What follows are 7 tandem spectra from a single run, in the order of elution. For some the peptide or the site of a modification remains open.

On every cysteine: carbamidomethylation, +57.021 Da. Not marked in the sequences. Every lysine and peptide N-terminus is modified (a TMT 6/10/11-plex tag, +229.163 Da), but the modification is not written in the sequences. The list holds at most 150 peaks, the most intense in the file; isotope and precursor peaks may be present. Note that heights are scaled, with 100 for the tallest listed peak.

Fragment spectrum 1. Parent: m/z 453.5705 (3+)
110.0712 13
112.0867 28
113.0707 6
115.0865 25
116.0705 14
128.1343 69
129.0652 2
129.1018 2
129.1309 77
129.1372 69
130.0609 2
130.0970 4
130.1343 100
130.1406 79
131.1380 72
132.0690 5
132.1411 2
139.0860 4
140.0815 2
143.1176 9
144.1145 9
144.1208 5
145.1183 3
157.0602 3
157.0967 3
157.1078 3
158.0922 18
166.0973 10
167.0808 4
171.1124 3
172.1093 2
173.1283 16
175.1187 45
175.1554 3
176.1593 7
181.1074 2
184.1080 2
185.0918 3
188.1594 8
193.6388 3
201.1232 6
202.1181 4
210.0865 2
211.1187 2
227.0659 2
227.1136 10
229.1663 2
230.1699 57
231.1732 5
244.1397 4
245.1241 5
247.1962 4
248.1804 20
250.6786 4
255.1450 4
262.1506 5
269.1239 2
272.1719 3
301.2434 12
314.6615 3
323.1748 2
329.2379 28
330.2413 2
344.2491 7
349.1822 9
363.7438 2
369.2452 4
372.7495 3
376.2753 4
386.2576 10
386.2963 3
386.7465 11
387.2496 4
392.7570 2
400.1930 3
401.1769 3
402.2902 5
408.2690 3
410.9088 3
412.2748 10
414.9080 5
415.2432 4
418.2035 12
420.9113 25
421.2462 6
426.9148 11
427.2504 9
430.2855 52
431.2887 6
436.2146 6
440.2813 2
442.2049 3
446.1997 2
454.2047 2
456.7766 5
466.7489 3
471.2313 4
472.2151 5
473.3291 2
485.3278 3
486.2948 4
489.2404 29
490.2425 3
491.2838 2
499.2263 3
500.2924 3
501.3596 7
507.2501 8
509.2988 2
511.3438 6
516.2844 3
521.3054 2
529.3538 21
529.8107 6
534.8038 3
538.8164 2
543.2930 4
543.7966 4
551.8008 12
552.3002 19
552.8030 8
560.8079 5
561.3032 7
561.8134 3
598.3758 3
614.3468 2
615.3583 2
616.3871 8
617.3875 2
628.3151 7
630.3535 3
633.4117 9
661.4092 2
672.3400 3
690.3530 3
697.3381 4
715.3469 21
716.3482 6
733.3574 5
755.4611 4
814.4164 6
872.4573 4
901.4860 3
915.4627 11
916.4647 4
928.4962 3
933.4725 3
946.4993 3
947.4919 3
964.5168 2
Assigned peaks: 112.0867 imm R-NH3, 128.1343 reporter ion, 129.1309 reporter ion, 129.1372 reporter ion, 130.1343 reporter ion, 130.1406 reporter ion, 131.1380 reporter ion, 132.1411 reporter ion iso1, 157.1078 y1-H2O, 158.0922 y1-NH3, 175.1187 y1, 230.1699 tag ion, 231.1732 tag ion iso1, 244.1397 y2-H2O, 245.1241 y2-NH3, 262.1506 y2, 301.2434 a1, 323.1748 y6-H3PO4²⁺, 329.2379 b1, 330.2413 b1 iso1, 349.1822 y3, 386.7465 b5²⁺, 387.2496 b5²⁺ iso1, 402.2902 a2, 412.2748 b2-H2O, 418.2035 y4-H3PO4, 420.9113 parent-H3PO4³⁺, 421.2462 parent-H3PO4³⁺ iso1, 430.2855 b2, 431.2887 b2 iso1, 456.7766 b7-H3PO4²⁺, 466.7489 y9-H3PO4²⁺, 489.2404 y5-H3PO4, 490.2425 y5-H3PO4 iso1, 500.2924 b8-H3PO4²⁺, 501.3596 a3, 511.3438 b3-H2O, 529.3538 b3, 598.3758 b4-H2O, 616.3871 b4, 617.3875 b4 iso1, 755.4611 b5-NH3
Peptide matches:
1. VTVSRAS(ph)SSR - highly likely
2. VTVS(ph)RASSSR - less likely
PTMs: phosphorylation on S7; Matched intensity: 62%; Observed mass: 1357.690 Da

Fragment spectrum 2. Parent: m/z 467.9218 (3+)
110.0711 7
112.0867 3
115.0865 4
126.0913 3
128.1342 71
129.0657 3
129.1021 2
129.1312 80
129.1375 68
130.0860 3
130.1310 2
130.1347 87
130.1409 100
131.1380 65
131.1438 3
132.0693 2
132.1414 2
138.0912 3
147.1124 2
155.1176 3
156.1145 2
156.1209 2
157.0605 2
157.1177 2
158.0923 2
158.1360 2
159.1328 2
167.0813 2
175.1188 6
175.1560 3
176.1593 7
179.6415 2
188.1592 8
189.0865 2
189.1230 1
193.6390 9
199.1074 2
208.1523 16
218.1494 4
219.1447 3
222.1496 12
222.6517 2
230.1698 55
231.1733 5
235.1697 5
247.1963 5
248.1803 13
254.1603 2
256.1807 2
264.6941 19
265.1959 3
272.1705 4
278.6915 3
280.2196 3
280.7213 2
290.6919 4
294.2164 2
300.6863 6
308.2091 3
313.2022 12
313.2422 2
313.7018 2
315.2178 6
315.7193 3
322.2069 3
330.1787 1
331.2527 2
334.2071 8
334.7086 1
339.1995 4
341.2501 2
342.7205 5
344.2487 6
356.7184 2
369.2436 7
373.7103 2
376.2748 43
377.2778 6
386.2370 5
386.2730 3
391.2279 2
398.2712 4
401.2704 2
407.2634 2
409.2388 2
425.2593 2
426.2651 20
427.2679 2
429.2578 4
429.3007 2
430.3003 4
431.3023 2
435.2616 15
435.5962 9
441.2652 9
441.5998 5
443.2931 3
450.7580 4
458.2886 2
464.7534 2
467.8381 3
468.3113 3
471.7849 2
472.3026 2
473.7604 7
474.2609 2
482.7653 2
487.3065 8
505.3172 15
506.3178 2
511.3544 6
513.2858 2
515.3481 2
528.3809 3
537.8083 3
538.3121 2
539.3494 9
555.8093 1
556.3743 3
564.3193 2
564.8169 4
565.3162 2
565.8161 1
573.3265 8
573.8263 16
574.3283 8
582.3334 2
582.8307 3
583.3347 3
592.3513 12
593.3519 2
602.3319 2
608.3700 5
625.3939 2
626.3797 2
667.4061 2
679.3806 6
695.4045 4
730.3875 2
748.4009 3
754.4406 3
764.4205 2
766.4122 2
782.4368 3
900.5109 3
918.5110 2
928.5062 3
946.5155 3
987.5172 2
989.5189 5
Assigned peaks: 112.0867 imm R-NH3, 128.1342 reporter ion, 129.1312 reporter ion, 129.1375 reporter ion, 130.1310 reporter ion, 130.1347 reporter ion, 130.1409 reporter ion, 131.1380 reporter ion, 131.1438 reporter ion, 132.1414 reporter ion iso1, 193.6390 b1²⁺, 222.1496 b2²⁺, 222.6517 b2²⁺ iso1, 230.1698 tag ion, 231.1733 tag ion iso1, 278.6915 b3²⁺, 313.2022 b4-H3PO4²⁺, 313.7018 b4-H3PO4²⁺ iso1, 356.7184 b5-H3PO4²⁺, 376.2748 y1, 377.2778 y1 iso1, 386.2730 b1, 426.2651 b2-NH3, 427.2679 b2-NH3 iso1, 435.2616 parent-H3PO4³⁺, 435.5962 parent-H3PO4³⁺ iso1, 443.2931 b2, 464.7534 b7-H3PO4²⁺, 487.3065 y2-H2O, 505.3172 y2, 506.3178 y2 iso1, 528.3809 a3, 539.3494 b3-NH3, 556.3743 b3, 592.3513 y3, 593.3519 y3 iso1, 625.3939 b4-H3PO4, 679.3806 y4, 748.4009 y5-H3PO4, 918.5110 y7-H3PO4, 928.5062 b7-H3PO4
Peptide matches:
1. RGLS(ph)SSEK - highly likely
2. RGLSS(ph)SEK - less likely
PTMs: phosphorylation on S4; Matched intensity: 66%; Observed mass: 1400.744 Da

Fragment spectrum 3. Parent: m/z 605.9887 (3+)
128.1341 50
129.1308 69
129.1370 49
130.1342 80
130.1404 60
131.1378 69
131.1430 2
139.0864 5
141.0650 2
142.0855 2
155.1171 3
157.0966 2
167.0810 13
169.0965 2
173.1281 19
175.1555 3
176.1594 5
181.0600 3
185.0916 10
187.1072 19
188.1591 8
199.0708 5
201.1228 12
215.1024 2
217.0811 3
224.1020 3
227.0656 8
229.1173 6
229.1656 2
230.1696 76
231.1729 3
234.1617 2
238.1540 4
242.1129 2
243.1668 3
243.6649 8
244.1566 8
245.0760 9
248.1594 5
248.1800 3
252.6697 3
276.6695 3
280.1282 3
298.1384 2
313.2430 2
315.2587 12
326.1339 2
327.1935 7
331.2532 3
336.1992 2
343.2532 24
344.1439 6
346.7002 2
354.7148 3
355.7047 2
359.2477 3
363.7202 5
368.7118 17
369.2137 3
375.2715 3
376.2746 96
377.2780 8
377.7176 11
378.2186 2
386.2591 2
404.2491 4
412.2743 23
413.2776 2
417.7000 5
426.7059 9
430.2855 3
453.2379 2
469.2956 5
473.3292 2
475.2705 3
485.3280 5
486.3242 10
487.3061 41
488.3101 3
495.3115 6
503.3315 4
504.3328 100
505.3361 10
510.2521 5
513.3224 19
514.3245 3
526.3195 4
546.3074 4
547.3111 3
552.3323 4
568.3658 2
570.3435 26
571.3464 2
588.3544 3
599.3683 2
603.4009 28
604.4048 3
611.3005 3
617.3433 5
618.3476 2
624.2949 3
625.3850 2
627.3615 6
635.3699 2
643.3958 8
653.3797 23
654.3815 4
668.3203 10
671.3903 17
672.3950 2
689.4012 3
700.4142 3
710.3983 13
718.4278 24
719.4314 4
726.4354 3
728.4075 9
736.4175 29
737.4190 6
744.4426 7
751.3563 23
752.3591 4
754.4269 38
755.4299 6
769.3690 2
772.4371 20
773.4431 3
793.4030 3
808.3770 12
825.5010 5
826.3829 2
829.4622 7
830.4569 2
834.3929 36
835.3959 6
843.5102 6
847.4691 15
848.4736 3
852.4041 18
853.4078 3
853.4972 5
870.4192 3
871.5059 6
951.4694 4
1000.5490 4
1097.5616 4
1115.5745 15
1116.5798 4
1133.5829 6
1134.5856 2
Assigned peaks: 128.1341 reporter ion, 129.1308 reporter ion, 129.1370 reporter ion, 130.1342 reporter ion, 130.1404 reporter ion, 131.1378 reporter ion, 131.1430 reporter ion, 173.1281 internal TV-CO, 187.1072 internal DV-CO, 201.1228 internal TV, 215.1024 internal DV, 217.0811 internal ED-CO, 227.0656 internal ED-H2O, 229.1173 internal VE, 230.1696 tag ion, 231.1729 tag ion iso1, 244.1566 y2-NH3²⁺, 245.0760 internal ED, 252.6697 y2²⁺, 315.2587 a1, 326.1339 internal VED-H2O, 343.2532 b1, 344.1439 internal VED, 359.2477 y1-NH3, 376.2746 y1, 377.2780 y1 iso1, 412.2743 b2-H3PO4, 413.2776 b2-H3PO4 iso1, 486.3242 y2-H2O, 487.3061 y2-NH3, 488.3101 y2-NH3 iso1, 504.3328 y2, 505.3361 y2 iso1, 510.2521 b2, 513.3224 b3-H3PO4, 514.3245 b3-H3PO4 iso1, 570.3435 b4-H3PO4, 571.3464 b4-H3PO4 iso1, 603.4009 y3, 604.4048 y3 iso1, 611.3005 b3, 668.3203 b4, 671.3903 b5-H3PO4, 672.3950 b5-H3PO4 iso1, 700.4142 y4-H2O, 718.4278 y4, 719.4314 y4 iso1, 751.3563 b5-H2O, 752.3591 b5-H2O iso1, 769.3690 b5, 772.4371 b6-H3PO4, 773.4431 b6-H3PO4 iso1, 829.4622 y5-H2O, 847.4691 y5, 848.4736 y5 iso1, 852.4041 b6-H2O, 853.4078 b6-H2O iso1, 870.4192 b6, 871.5059 b7-H3PO4, 951.4694 b7-H2O, 1000.5490 b8-H3PO4, 1115.5745 b9-H3PO4, 1116.5798 b9-H3PO4 iso1
Peptide matches:
1. LS(ph)TGTTVEDVQK - more likely than not
2. LST(ph)GTTVEDVQK - less likely
Observed mass: 1814.944 Da

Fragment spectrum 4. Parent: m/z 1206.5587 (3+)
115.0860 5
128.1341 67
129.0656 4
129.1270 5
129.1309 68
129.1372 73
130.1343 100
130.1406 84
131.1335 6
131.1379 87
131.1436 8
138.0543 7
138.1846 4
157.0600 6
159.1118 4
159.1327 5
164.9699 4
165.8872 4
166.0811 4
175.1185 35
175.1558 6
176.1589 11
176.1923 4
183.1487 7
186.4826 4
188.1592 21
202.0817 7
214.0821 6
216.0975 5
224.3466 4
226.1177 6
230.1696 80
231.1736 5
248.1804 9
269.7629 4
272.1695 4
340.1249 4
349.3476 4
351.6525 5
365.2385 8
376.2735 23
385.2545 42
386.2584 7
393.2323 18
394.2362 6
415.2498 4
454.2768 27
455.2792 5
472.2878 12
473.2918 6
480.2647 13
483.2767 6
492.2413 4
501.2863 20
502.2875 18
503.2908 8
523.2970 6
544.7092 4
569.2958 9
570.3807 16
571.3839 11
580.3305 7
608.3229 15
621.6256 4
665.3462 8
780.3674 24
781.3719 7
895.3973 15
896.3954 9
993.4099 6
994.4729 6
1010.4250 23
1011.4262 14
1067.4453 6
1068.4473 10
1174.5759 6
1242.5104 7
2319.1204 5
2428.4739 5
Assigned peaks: 128.1341 reporter ion, 129.0656 internal AG, 129.1270 reporter ion, 129.1309 reporter ion, 129.1372 reporter ion, 130.1343 reporter ion, 130.1406 reporter ion, 131.1335 reporter ion, 131.1379 reporter ion, 131.1436 reporter ion, 175.1185 y1, 202.0817 internal SGG, 216.0975 internal SQ, 230.1696 tag ion, 231.1736 tag ion iso1, 365.2385 a1, 385.2545 y3, 386.2584 y3 iso1, 393.2323 b1, 394.2362 b1 iso1, 454.2768 y4-H3PO4, 455.2792 y4-H3PO4 iso1, 473.2918 internal KD, 480.2647 b2, 580.3305 a3, 608.3229 b3, 665.3462 b4, 780.3674 b5, 781.3719 b5 iso1, 895.3973 b6, 896.3954 b6 iso1, 1010.4250 b7, 1011.4262 b7 iso1, 1067.4453 b8
Peptide matches:
1. YSQGDDDGSSSSGGSSVAGSQSTLFKDS(ph)PLR - less likely
2. YSQGDDDGSS(ph)SSGGSSVAGSQSTLFKDSPLR - less likely
3. YSQGDDDGSSSSGGSSVAGSQS(ph)TLFKDSPLR - less likely
4. YSQGDDDGS(ph)SSSGGSSVAGSQSTLFKDSPLR - less likely
Observed mass: 3616.654 Da

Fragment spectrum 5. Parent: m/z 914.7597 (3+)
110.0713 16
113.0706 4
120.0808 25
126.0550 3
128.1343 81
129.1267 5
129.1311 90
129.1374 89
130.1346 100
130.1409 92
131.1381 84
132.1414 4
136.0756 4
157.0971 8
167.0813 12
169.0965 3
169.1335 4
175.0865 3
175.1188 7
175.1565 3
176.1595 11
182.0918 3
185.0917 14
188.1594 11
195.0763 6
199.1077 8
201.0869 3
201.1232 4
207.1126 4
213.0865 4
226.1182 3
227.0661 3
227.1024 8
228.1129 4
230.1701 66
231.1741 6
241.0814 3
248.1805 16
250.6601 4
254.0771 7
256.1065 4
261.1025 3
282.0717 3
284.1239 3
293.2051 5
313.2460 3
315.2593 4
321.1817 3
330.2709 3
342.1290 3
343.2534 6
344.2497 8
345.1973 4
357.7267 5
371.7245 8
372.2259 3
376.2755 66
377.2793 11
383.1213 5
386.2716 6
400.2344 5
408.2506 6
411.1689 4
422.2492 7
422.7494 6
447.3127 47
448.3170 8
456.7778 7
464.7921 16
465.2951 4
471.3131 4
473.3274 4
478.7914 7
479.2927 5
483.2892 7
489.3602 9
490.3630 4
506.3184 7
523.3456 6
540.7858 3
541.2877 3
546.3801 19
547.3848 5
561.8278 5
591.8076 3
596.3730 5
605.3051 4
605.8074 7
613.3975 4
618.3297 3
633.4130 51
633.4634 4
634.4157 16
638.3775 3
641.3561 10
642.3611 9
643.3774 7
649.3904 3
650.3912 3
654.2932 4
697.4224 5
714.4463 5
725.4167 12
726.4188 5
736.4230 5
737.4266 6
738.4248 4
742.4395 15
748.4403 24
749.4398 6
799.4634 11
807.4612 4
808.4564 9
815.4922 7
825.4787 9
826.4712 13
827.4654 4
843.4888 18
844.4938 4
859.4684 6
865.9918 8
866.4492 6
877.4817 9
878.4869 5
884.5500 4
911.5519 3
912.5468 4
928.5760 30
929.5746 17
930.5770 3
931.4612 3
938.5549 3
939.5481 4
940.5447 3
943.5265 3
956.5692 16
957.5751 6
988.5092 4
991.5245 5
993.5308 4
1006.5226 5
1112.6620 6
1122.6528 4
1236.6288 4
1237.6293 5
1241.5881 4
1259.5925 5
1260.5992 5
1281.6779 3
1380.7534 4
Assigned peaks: 120.0808 imm F, 128.1343 reporter ion, 129.1267 reporter ion, 129.1311 reporter ion, 129.1374 reporter ion, 130.1346 reporter ion, 130.1409 reporter ion, 131.1381 reporter ion, 132.1414 reporter ion iso1, 230.1701 tag ion, 231.1741 tag ion iso1, 250.6601 b2²⁺, 371.7245 b4²⁺, 372.2259 b4²⁺ iso1, 376.2755 y1, 377.2793 y1 iso1, 386.2716 b1, 422.2492 b5²⁺, 422.7494 b5²⁺ iso1, 447.3127 y2, 448.3170 y2 iso1, 478.7914 b6²⁺, 479.2927 b6²⁺ iso1, 483.2892 b2-NH3, 546.3801 y3, 547.3848 y3 iso1, 561.8278 b8-H3PO4²⁺, 596.3730 b3-NH3, 613.3975 b3, 633.4130 y4, 634.4157 y4 iso1, 714.4463 a4, 725.4167 b4-NH3, 726.4188 b4-NH3 iso1, 742.4395 b4, 748.4403 y5, 749.4398 y5 iso1, 815.4922 a5, 825.4787 b5-H2O, 843.4888 b5, 844.4938 b5 iso1, 859.4684 y6-H2O, 877.4817 y6, 878.4869 y6 iso1, 928.5760 a6, 929.5746 a6 iso1, 930.5770 a6 iso2, 938.5549 b6-H2O, 939.5481 b6-NH3, 940.5447 b6-NH3 iso1, 956.5692 b6, 957.5751 b6 iso1, 988.5092 y7-H2O, 1006.5226 y7, 1122.6528 b8-H3PO4
Peptide matches:
1. RNLETLPS(ph)FS(ph)SDEEDSVAK - about even
2. RNLETLPS(ph)FSS(ph)DEEDSVAK - about even
Observed mass: 2741.257 Da

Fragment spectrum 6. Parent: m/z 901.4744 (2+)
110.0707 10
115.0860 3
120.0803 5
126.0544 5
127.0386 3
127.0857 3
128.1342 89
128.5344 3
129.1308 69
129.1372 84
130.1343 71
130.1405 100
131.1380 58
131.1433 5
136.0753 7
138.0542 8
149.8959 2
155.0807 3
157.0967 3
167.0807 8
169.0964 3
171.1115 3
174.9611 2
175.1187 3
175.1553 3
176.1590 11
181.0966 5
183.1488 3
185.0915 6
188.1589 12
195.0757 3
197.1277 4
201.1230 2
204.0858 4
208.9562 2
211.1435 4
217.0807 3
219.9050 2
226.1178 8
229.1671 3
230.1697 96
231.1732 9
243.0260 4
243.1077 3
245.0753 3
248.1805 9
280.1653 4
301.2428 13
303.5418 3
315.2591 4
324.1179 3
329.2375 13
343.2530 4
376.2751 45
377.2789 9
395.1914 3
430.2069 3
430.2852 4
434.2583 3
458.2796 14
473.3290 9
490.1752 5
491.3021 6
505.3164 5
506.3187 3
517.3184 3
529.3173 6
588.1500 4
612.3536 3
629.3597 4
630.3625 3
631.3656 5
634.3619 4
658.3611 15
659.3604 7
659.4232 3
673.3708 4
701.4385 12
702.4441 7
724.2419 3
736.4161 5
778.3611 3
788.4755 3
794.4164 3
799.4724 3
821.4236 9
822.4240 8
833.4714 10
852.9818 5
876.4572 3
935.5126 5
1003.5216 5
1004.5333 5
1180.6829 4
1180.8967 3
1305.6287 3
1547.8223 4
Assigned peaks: 128.1342 reporter ion, 129.1308 reporter ion, 129.1372 reporter ion, 130.1343 reporter ion, 130.1405 reporter ion, 131.1380 reporter ion, 131.1433 reporter ion, 136.0753 imm Y, 230.1697 tag ion, 231.1732 tag ion iso1, 301.2428 a1, 329.2375 b1, 376.2751 y1, 377.2789 y1 iso1, 430.2852 a2, 458.2796 b2, 491.3021 y2, 529.3173 b3, 630.3625 a4, 658.3611 b4, 659.3604 b4 iso1, 701.4385 y4, 702.4441 y4 iso1, 821.4236 b5, 822.4240 b5 iso1, 1003.5216 b7-H3PO4, 1004.5333 b7-H3PO4 iso1
Peptide matches:
1. VEAEYLS(ph)PLDK - almost certain
PTMs: phosphorylation on S7; Matched intensity: 72%; Observed mass: 1800.934 Da

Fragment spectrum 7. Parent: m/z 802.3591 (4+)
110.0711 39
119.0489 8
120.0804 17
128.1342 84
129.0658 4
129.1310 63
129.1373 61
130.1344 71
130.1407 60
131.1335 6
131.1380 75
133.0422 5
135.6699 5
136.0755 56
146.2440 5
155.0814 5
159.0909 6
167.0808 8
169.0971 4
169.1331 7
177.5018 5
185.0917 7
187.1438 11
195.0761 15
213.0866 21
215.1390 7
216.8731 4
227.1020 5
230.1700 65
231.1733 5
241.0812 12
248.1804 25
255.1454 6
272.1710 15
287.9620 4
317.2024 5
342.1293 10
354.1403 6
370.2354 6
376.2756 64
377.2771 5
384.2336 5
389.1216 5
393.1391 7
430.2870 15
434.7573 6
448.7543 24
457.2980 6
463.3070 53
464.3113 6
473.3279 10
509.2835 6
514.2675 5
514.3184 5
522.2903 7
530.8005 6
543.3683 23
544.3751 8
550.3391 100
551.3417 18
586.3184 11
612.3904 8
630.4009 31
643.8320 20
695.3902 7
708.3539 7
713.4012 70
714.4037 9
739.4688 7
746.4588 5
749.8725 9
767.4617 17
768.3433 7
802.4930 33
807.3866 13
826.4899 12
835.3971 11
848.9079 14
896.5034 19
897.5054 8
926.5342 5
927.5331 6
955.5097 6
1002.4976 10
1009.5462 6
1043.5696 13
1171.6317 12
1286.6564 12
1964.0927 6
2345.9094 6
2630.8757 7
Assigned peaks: 110.0711 imm H, 120.0804 imm F, 128.1342 reporter ion, 129.1310 reporter ion, 129.1373 reporter ion, 130.1344 reporter ion, 130.1407 reporter ion, 131.1335 reporter ion, 131.1380 reporter ion, 136.0755 imm Y, 187.1438 internal TL-CO, 215.1390 internal TL, 230.1700 tag ion, 231.1733 tag ion iso1, 317.2024 b1, 354.1403 internal SHE, 376.2756 y1, 377.2771 y1 iso1, 384.2336 b5²⁺, 430.2870 b2, 448.7543 b6²⁺, 463.3070 y2, 464.3113 y2 iso1, 522.2903 b7²⁺, 543.3683 b3, 544.3751 b3 iso1, 550.3391 y3, 551.3417 y3 iso1, 586.3184 b8²⁺, 612.3904 b4-H2O, 630.4009 b4, 643.8320 b9²⁺, 695.3902 y4-H2O, 708.3539 b10²⁺, 713.4012 y4, 714.4037 y4 iso1, 739.4688 a5, 749.8725 b11-H3PO4²⁺, 767.4617 b5, 807.3866 b12-H3PO4²⁺, 826.4899 y5, 896.5034 b6, 897.5054 b6 iso1, 927.5331 y6, 1043.5696 b7, 1171.6317 b8, 1286.6564 b9
Peptide matches:
1. SLLSHEFQDET(ph)DT(ph)EEETLYSSK - highly likely
2. SLLSHEFQDET(ph)DTEEET(ph)LYSSK - less likely
PTMs: phosphorylation on T11 and phosphorylation on T13; Matched intensity: 77%; Observed mass: 3205.407 Da

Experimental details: The sample originates from Homo sapiens. Sample conditions: strain: KKU-100; material: biliary tract cancer cells; extract: IMAC phosphopeptide enrichment. Digestion was done with trypsin. The mass spectrometer was Q Exactive.